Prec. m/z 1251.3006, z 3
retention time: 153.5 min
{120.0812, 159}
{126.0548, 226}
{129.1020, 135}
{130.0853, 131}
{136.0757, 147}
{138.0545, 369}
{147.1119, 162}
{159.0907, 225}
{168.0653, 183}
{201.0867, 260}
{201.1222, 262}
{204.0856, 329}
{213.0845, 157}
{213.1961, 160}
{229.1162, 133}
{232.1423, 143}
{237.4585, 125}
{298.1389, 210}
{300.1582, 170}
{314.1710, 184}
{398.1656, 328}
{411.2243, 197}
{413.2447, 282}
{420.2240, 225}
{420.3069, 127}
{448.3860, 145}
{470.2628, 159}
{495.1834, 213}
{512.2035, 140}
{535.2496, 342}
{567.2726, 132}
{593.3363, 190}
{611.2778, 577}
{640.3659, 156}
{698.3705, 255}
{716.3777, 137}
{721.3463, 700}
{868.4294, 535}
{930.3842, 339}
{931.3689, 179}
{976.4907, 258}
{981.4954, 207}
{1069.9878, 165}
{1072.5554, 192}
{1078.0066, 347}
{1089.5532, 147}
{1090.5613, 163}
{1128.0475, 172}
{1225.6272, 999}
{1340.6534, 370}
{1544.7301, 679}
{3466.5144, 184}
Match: EVSISSIVAWILAEVPDGQNVGFDPFLFSVDSWK
Confidence: 90%
Mods: none | Chemical formula: C176H259N39O52 | Calculated mass: 3750.8821 Da | Error: -0.6 ppm | Cleavages seen: 13 of 33 | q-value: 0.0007 | Protein match: Xaa-Pro aminopeptidase 2 (Xpnpep2, B1AVD1) | Location: 134-167 | Taxon: Mus musculus | Order taken from the database: E1-V2, S3-I7, V8-W10, I11-V15, P16-V21, G22-F23, P25-F26, S29-V30, S32-W33
Peak labels:
147.1119	y1
420.2240	y3
535.2496	y4
721.3463	y6
868.4294	y7
981.4954	y8
1225.6272	y10
1340.6534	y11
1544.7301	y13
1078.0066	y19^2+
229.1162	b2
716.3777	b7
1072.5554	b10
129.1020	y1-18
130.0853	y1-17
298.1389	b3-18
411.2243	b4-18
698.3705	b7-18
201.1222	a2
201.0867	int AE
213.0845	int PD
314.1710	int LAE
398.1656	int PDGQ
512.2035	int PDGQN
611.2778	int PDGQNV
120.0812	imm F
159.0907	imm W

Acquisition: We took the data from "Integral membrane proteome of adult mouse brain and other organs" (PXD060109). Taxonomy: Mus musculus. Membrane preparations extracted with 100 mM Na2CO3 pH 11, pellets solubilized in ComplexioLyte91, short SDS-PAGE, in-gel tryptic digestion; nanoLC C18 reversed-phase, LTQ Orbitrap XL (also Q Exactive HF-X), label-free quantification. Sample details: genotype: wild type; material: intestine; extract: integral membrane fraction (carbonate-extracted); time: adult. Protein cleavage by trypsin.